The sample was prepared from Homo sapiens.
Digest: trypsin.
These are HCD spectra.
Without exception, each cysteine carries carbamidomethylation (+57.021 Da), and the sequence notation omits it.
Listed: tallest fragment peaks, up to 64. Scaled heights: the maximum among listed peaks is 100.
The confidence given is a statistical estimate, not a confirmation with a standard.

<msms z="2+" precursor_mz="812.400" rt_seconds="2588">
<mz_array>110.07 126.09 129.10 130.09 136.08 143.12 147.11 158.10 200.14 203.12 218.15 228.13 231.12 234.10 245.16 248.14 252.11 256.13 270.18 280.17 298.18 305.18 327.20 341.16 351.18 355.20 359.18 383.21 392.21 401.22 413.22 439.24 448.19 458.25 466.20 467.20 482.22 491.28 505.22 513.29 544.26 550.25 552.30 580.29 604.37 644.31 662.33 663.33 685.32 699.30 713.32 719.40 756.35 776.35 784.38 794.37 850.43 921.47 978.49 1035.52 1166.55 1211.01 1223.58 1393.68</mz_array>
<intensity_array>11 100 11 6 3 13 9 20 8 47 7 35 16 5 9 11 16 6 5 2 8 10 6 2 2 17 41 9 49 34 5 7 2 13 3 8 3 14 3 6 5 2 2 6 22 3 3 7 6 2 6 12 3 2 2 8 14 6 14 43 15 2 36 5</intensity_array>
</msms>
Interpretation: MVK(ac)GMGGAMDLVSSAK
Est. probability: 0.95
Lower-ranked matches: none
Elemental formula: C67H118N18O22S3; Calculated monoisotopic mass: 1622.7830 Da; Matched intensity: 75%; Backbone bonds with an ion: 14 of 15; Protein's organism: Homo sapiens; Observed mass: 1622.785 Da; Residues the ladder does not order: M1-V2
Fragment matches:
147.11	y1
218.15	y2
305.18	y3
392.21	y4
491.28	y5
604.37	y6
719.40	y7
850.43	y8
921.47	y9
978.49	y10
1035.52	y11
1166.55	y12
1223.58	y13
1393.68	y14
231.12	b2
401.22	b3
458.25	b4
129.10	y1-H2O
130.09	y1-NH3
200.14	y2-H2O
383.21	b3-H2O
685.32	b7-H2O
756.35	b8-H2O
203.12	a2
228.13	int. K(ac)G
270.18	int. VK(ac)
327.20	int. VK(ac)G
359.18	int. K(ac)GM
126.09	K(ac)-NH3 immonium
143.12	K(ac) immonium